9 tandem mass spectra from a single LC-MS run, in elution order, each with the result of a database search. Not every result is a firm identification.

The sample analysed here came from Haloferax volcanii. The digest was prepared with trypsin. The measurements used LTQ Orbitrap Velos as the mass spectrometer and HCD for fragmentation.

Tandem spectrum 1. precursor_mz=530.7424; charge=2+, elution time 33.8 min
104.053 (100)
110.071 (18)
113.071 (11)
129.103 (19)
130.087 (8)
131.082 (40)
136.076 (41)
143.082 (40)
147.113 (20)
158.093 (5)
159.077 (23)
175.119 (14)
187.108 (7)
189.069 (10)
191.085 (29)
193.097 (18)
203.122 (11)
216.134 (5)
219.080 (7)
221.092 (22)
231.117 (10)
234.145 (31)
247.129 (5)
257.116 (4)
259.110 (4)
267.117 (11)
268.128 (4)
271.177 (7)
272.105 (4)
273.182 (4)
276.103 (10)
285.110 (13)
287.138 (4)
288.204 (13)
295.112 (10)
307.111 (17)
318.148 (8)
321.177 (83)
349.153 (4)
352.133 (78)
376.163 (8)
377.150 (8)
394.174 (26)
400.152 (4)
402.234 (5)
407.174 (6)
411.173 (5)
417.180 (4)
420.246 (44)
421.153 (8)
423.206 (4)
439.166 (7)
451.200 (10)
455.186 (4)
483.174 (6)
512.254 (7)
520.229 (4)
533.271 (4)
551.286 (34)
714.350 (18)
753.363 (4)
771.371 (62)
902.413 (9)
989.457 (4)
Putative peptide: ASMGYMVSSK (0.99)
Calculated monoisotopic mass: 1059.4729 Da
Source protein: Proteasome subunit beta (psmB, D4GYZ1)
Peak identities:
* 147.113 = y1
* 234.145 = y2
* 321.177 = y3
* 420.246 = y4
* 551.286 = y5
* 714.350 = y6
* 771.371 = y7
* 902.413 = y8
* 159.077 = b2
* 129.103 = y1-H2O
* 130.087 = y1-NH3
* 216.134 = y2-H2O
* 402.234 = y4-H2O
* 533.271 = y5-H2O
* 753.363 = y7-H2O
* 272.105 = b3-H2O
* 131.082 = a2
* 187.108 = int(VS)
* 189.069 = int(MG)
* 191.085 = int(SM-CO)
* 193.097 = int(GY-CO)
* 203.122 = int(MV-CO)
* 219.080 = int(SM)
* 221.092 = int(GY)
* 231.117 = int(MV)
* 267.117 = int(YM-CO)
* 276.103 = int(SMG)
* 295.112 = int(YM)
* 318.148 = int(MVS)
* 352.133 = int(MGY)
* 439.166 = int(SMGY)
* 451.200 = int(GYMV)
* 483.174 = int(MGYM)
* 104.053 = immonium M
* 136.076 = immonium Y

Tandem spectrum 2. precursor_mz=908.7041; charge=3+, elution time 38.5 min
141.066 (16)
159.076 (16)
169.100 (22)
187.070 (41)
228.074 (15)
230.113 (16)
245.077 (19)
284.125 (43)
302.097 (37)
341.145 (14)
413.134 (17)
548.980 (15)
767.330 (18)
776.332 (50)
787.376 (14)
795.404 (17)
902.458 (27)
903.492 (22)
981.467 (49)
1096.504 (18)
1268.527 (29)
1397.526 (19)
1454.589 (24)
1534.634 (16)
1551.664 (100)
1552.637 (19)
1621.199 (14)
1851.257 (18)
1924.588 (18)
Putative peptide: ADDEPADETQTPGEGDDGEEEKSFR (0.90)
Calculated monoisotopic mass: 2723.0954 Da
Source protein: Glycine-rich protein (JK351_00320, A0A8T5BUY1)
Peak identities:
* 795.404 = y6
* 981.467 = y8
* 1096.504 = y9
* 1268.527 = y11
* 1454.589 = y13
* 1551.664 = y14
* 776.332 = y14^2
* 187.070 = b2
* 302.097 = b3
* 1534.634 = y14-NH3
* 767.330 = y14-H2O^2
* 413.134 = b4-H2O
* 159.076 = a2
* 230.113 = int(TQ)
* 245.077 = int(DE)
* 284.125 = int(PAD)
* 341.145 = int(PGEG)

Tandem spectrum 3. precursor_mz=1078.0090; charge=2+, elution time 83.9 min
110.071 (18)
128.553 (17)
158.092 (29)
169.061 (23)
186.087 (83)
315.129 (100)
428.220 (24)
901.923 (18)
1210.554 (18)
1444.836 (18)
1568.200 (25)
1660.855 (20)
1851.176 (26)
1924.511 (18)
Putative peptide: NAEIASNLALNEESDHVTID (0.60); or something else (0.40)
Peak identities:
* 186.087 = b2
* 315.129 = b3
* 428.220 = b4
* 169.061 = b2-NH3
* 158.092 = a2
* 110.071 = immonium H

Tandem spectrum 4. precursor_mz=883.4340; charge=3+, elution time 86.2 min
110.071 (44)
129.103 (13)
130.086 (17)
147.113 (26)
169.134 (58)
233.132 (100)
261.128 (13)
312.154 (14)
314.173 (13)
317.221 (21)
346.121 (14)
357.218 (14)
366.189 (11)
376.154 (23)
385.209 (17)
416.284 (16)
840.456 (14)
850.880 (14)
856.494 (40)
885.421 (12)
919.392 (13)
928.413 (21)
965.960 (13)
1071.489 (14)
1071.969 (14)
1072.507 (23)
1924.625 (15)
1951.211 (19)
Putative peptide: M(ox)IDETIEEIREMQTHSSSVVAVK (0.60); or something else (0.40)
Peak identities:
* 147.113 = y1
* 317.221 = y3
* 416.284 = y4
* 261.128 = b2
* 376.154 = b3
* 129.103 = y1-H2O
* 130.086 = y1-NH3
* 312.154 = b3-CH4SO
* 1072.507 = b9-H2O
* 928.413 = b15-NH3^2
* 233.132 = a2
* 357.218 = int(SVVA)
* 110.071 = immonium H

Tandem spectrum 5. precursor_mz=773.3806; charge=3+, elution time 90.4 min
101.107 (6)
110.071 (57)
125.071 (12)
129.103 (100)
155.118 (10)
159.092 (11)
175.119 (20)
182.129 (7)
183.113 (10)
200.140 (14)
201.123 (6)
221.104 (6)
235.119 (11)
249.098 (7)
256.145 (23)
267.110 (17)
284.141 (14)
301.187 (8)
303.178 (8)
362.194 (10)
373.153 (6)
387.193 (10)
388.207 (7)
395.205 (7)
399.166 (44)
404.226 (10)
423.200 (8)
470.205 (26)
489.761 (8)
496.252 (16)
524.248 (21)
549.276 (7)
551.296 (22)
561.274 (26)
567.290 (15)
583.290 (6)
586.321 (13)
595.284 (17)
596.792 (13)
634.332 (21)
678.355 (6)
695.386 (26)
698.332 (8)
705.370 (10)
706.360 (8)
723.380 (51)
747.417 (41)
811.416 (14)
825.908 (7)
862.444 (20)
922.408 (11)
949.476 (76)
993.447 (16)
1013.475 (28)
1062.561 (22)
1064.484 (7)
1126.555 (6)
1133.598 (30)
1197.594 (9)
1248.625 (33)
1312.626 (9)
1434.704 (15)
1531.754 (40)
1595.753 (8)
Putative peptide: KATGVEHPWDAISDLM(ox)FTQR (0.99)
Calculated monoisotopic mass: 2317.1161 Da
Peak identities:
* 175.119 = y1
* 303.178 = y2
* 404.226 = y3
* 551.296 = y4
* 698.332 = y5
* 811.416 = y6
* 1013.475 = y8
* 1126.555 = y9
* 1197.594 = y10
* 1312.626 = y11
* 1595.753 = y13
* 200.140 = b2
* 301.187 = b3
* 586.321 = b6
* 723.380 = b7
* 362.194 = b7^2
* 561.274 = b10^2
* 596.792 = b11^2
* 634.332 = y5-CH4SO
* 747.417 = y6-CH4SO
* 862.444 = y7-CH4SO
* 949.476 = y8-CH4SO
* 1062.561 = y9-CH4SO
* 1133.598 = y10-CH4SO
* 1248.625 = y11-CH4SO
* 1434.704 = y12-CH4SO
* 1531.754 = y13-CH4SO
* 182.129 = b2-H2O
* 183.113 = b2-NH3
* 705.370 = b7-H2O
* 706.360 = b7-NH3
* 101.107 = a1
* 695.386 = a7
* 373.153 = int(WDA)
* 399.166 = int(PWD)
* 423.200 = int(GVEH)
* 470.205 = int(PWDA)
* 583.290 = int(PWDAI)
* 110.071 = immonium H
* 159.092 = immonium W

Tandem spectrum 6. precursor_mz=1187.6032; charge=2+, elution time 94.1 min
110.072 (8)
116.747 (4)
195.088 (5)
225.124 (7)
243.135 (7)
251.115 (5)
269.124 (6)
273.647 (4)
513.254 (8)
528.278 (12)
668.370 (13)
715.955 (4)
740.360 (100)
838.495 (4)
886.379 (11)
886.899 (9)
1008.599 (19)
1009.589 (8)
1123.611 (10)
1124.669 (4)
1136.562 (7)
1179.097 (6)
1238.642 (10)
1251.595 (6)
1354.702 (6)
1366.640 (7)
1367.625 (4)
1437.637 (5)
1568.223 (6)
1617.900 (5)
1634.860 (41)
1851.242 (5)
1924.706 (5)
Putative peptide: (ac)-SLERPDPALDDDAVLLVGHGSR (0.90)
Calculated monoisotopic mass: 2373.1925 Da
Peak identities:
* 513.254 = y5
* 838.495 = y8
* 1008.599 = y10
* 1123.611 = y11
* 1238.642 = y12
* 1634.860 = y16
* 243.135 = b2
* 528.278 = b4
* 740.360 = b6
* 1136.562 = b10
* 1251.595 = b11
* 1437.637 = b13
* 225.124 = b2-H2O
* 1179.097 = prec-NH3^2
* 195.088 = int(GH)
* 110.072 = immonium H

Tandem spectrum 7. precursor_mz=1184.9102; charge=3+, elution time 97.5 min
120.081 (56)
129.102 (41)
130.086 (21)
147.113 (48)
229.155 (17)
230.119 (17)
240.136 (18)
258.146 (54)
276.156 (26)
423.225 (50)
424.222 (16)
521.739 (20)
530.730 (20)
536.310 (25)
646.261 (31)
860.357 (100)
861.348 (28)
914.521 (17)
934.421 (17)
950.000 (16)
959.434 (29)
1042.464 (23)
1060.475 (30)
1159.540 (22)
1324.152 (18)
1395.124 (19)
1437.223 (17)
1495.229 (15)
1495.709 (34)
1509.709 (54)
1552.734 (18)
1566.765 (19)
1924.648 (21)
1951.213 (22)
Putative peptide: MADRGDVDVTVTTGGTGVTPDDRTVEAATQLFEK (0.90)
Calculated monoisotopic mass: 3551.7050 Da
Peak identities:
* 147.113 = y1
* 276.156 = y2
* 423.225 = y3
* 536.310 = y4
* 646.261 = b6
* 860.357 = b8
* 959.434 = b9
* 1060.475 = b10
* 1159.540 = b11
* 129.102 = y1-H2O
* 130.086 = y1-NH3
* 258.146 = y2-H2O
* 1042.464 = b10-H2O
* 521.739 = b10-H2O^2
* 120.081 = immonium F

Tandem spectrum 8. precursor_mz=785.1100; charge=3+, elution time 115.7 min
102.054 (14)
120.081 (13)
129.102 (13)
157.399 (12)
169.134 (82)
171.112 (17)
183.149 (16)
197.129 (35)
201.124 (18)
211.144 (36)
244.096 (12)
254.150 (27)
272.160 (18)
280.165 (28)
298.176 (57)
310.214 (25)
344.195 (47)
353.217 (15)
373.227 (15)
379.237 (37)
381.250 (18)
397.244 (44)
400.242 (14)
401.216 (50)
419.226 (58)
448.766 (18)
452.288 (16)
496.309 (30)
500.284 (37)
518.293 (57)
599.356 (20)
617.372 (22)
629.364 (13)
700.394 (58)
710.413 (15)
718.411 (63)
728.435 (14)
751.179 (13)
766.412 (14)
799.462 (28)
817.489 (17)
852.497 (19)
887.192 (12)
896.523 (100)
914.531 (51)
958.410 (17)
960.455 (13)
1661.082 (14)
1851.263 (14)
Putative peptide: IGTFPLVAAANEVGVPVTVVGSGAK (0.90)
Calculated monoisotopic mass: 2352.3053 Da
Peak identities:
* 518.293 = y6
* 617.372 = y7
* 718.411 = y8
* 817.489 = y9
* 914.531 = y10
* 171.112 = b2
* 272.160 = b3
* 419.226 = b4
* 629.364 = b6
* 728.435 = b7
* 799.462 = b8
* 129.102 = y1-H2O
* 201.124 = y2-NH3
* 344.195 = y4-H2O
* 500.284 = y6-H2O
* 599.356 = y7-H2O
* 700.394 = y8-H2O
* 400.242 = y9-H2O^2
* 896.523 = y10-H2O
* 448.766 = y10-H2O^2
* 254.150 = b3-H2O
* 401.216 = b4-H2O
* 710.413 = b7-H2O
* 852.497 = b9-H2O
* 169.134 = int(VP-CO)
* 183.149 = int(PL-CO)
* 197.129 = int(VP)
* 211.144 = int(PL)
* 280.165 = int(PVT-H2O)
* 298.176 = int(PVT)
* 310.214 = int(PLV)
* 353.217 = int(VGVP)
* 381.250 = int(PLVA)
* 397.244 = int(VPVT)
* 452.288 = int(PLVAA)
* 496.309 = int(PVTVV)
* 102.054 = immonium E
* 120.081 = immonium F

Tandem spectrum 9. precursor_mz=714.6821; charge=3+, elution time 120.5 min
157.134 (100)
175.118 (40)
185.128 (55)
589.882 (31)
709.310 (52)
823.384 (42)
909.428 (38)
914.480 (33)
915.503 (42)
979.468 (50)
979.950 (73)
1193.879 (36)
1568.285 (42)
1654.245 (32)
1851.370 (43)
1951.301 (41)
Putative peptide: ALAELTERDYATVEEFER (0.60); or something else (0.40)
Peak identities:
* 175.118 = y1
* 709.310 = y5
* 909.428 = y7
* 979.468 = y16^2
* 185.128 = b2
* 157.134 = a2